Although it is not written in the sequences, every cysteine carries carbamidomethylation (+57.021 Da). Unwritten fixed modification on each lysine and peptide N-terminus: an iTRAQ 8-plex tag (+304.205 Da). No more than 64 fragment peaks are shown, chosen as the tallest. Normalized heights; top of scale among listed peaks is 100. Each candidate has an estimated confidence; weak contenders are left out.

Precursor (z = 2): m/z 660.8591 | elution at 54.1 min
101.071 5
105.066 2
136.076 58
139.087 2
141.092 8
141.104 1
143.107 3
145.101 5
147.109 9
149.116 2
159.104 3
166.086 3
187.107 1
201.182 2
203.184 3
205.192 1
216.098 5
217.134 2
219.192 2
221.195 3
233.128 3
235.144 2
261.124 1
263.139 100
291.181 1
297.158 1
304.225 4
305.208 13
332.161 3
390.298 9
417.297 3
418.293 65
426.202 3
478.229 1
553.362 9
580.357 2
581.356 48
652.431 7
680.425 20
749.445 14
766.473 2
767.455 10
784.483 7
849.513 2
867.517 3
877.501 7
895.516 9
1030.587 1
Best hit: IYVSQYPF - 0.99
Modified residues: only the fixed ones
Elemental formula: C58[13C]7H93N12[15N]O16
Mass error: -2.4 ppm
Explained intensity: 81%
Source protein: Fibulin-5 (FBLN5, A0A8C2P9U8)
Residues: 459-466
Order not shown by the fragments: none
Fragment matches:
263.14  y2+
418.29  b1+
136.08  Y immonium
581.36  b2+
680.43  b3+
749.45  b4-H2O+
767.46  b4+
553.36  a2+
390.30  a1+
895.52  b5+
877.50  b5-H2O+
652.43  a3+
216.10  internal SQ
101.07  Q immonium
867.52  a5+
233.13  internal YP-CO
426.20  y3+
166.09  y1+
261.12  internal YP
478.23  internal YVSQ
187.11  internal VS

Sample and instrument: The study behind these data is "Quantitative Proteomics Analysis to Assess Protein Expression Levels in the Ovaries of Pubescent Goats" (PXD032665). Organism(s): Capra hircus. Digestion protease: trypsin. Mass spectrometer: Q Exactive HF.